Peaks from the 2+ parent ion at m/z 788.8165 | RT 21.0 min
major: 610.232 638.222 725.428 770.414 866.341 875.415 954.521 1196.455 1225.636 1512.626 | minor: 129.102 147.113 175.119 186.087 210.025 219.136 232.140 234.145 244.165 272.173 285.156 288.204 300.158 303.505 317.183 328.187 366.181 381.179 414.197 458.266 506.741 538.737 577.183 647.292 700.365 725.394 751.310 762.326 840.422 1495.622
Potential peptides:
1. C[Pyro-carbamidomethyl]LEDHIDNTDM[Oxidation]SK [0.70]
2. other [0.30]
Neutral mass: 1575.618 Da
Ion assignments:
y1-18: 129.10
y1: 147.11
y2: 234.15
y3-64: 317.18
y3: 381.18
y9-64^2: 506.74
y9^2: 538.74
a5: 610.23
b5: 638.22
b6: 751.31
y7-64: 762.33
b7: 866.34
y8-64: 875.42
b10: 1196.46

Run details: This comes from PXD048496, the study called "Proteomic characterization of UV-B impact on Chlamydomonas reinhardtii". The sample analysed here came from Chlamydomonas reinhardtii. Sample conditions: material: cells, membrane-enriched pellet; treatment: control (UV-B blocked); time: 16 h; medium: High Salt Medium. The digesting enzyme was trypsin. For these measurements the instrument was Q Exactive HF.